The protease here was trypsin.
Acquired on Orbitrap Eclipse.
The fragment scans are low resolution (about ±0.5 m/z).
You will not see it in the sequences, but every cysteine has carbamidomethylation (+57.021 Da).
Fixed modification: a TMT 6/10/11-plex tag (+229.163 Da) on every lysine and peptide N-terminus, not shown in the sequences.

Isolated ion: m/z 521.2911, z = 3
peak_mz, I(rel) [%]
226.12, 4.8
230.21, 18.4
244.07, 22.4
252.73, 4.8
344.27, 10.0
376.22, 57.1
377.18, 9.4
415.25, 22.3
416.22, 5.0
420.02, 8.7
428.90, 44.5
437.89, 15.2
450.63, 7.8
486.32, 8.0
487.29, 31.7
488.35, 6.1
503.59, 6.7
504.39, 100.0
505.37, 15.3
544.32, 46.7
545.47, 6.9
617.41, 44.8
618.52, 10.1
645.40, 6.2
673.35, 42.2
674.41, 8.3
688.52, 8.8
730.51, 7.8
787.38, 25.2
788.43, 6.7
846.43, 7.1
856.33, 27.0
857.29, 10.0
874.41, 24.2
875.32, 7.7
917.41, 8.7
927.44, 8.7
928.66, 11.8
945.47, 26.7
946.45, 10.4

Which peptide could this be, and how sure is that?
NAEENSAIQK [0.99]

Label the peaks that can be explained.
* 376.22 = y_1+
* 504.39 = y_2+
* 252.73 = y_2++
* 617.41 = y_3+
* 688.52 = y_4+
* 344.27 = b_1+
* 415.25 = b_2+
* 544.32 = b_3+
* 673.35 = b_4+
* 787.38 = b_5+
* 874.41 = b_6+
* 437.89 = b_6++
* 945.47 = b_7+
* 486.32 = y_2-H2O+
* 487.29 = y_2-NH3+
* 428.90 = b_6-H2O++
* 927.44 = b_7-H2O+
* 645.40 = a_4+
* 377.18 = y_1+ iso1
* 416.22 = b_2+ iso1
* 488.35 = y_2-NH3+ iso1
* 505.37 = y_2+ iso1
* 545.47 = b_3+ iso1
* 618.52 = y_3+ iso1
* 674.41 = b_4+ iso1
* 788.43 = b_5+ iso1
* 875.32 = b_6+ iso1
* 946.45 = b_7+ iso1

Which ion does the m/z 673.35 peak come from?
m/z 673.35 is identified as b_4+, representing the first 4 residues (NAEE), charge 1+.